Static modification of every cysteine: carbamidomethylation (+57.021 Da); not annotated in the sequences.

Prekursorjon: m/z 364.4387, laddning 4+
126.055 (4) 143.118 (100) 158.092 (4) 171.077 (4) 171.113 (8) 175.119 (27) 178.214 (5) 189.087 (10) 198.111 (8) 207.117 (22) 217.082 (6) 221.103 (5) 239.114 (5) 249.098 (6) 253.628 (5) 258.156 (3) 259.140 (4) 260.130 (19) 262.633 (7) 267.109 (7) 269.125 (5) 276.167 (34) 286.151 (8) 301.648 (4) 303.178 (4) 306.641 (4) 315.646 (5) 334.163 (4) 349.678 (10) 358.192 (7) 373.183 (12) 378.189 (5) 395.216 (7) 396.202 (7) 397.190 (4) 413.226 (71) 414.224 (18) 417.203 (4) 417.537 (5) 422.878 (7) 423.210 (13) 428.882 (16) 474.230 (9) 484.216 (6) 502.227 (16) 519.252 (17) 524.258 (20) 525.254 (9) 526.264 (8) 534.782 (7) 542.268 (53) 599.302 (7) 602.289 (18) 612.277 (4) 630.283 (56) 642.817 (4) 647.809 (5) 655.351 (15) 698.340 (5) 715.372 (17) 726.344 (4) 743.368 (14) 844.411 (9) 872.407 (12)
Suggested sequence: GLSEREQLEHTR
Conf.: 99%
Alternative assignments: none
Modified residues: none
Precursor error: -1.1 ppm
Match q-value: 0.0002
Organism: Homo sapiens
Fragment assignments: a2 = 143.118; y1-NH3 = 158.092; b2 = 171.113; y1 = 175.119; internal-SE-CO = 189.087; y3-H2O^2 = 198.111; y3^2 = 207.117; internal-SE = 217.082; internal-HT-H2O = 221.103; internal-HT = 239.114; internal-EH-H2O = 249.098; y2-H2O = 258.156; y2-NH3 = 259.140; y4-H2O^2 = 262.633; internal-EH = 267.109; y2 = 276.167; internal-ER = 286.151; internal-SER = 373.183; y3-H2O = 395.216; y3-NH3 = 396.202; y3 = 413.226; y10^3 = 428.882; internal-SERE = 502.227; y4-H2O = 524.258; b5-NH3 = 526.264; y8^2 = 534.782; y4 = 542.268; y9^2 = 599.302; y10^2 = 642.817; y5 = 655.351

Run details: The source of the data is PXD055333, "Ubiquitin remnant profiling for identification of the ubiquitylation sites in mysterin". Species of origin: Homo sapiens. The sample: strain: HEK293T; material: cells; genotype: mysterin RING finger and RZ finger mutant (H4014N/H4509A) overexpression; extract: K-ε-GG ubiquitin remnant peptide enrichment. Enzyme used for proteolysis: trypsin. Instrument: Orbitrap Fusion Lumos (fragmentation by HCD).